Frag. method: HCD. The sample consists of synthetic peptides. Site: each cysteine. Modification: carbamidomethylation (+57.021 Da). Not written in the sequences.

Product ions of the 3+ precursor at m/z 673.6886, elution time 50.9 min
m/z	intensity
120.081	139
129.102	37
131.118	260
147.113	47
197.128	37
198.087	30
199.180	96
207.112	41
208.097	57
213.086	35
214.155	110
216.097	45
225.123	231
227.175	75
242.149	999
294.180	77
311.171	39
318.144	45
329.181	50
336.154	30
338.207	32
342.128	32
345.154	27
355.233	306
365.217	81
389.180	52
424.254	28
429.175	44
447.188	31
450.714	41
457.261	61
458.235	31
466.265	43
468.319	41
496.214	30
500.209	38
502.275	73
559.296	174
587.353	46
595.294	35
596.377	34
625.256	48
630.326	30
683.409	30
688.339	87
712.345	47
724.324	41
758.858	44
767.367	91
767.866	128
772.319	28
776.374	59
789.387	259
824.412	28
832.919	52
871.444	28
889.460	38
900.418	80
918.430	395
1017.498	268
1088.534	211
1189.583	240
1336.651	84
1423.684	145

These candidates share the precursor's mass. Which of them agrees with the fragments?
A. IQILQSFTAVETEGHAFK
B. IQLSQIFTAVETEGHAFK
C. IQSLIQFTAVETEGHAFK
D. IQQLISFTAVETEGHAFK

The peptide is IQILQSFTAVETEGHAFK (A).

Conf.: secure, 99%
Identified fragments: 242.149 is b2, 918.430 is y8, 355.233 is b3, 1017.498 is y9, 789.387 is y7, 1189.583 is y11, 225.123 is b2-NH3, 1088.534 is y10, 559.296 is y5, 1423.684 is y13, 120.081 is immonium F, 767.866 is y14-NH3++, 214.155 is a2, 199.180 is int(IL-CO), 767.367 is y14-H2O++, 688.339 is y6, 1336.651 is y12, 365.217 is y3, 900.418 is y8-H2O, 294.180 is y2, 227.175 is int(IL), 502.275 is y4, 776.374 is y14++, 832.919 is y15++, 329.181 is int(LQS), 712.345 is y13++, 147.113 is y1, 216.097 is int(QS), 318.144 is int(SFT-H2O), 468.319 is b4, 450.714 is y8-H2O++, 311.171 is int(LQS-H2O), 889.460 is y16++, 129.102 is y1-H2O, 595.294 is y11++, 596.377 is b5, 338.207 is b3-NH3, 198.087 is int(QS-H2O), 336.154 is int(SFT), 683.409 is b6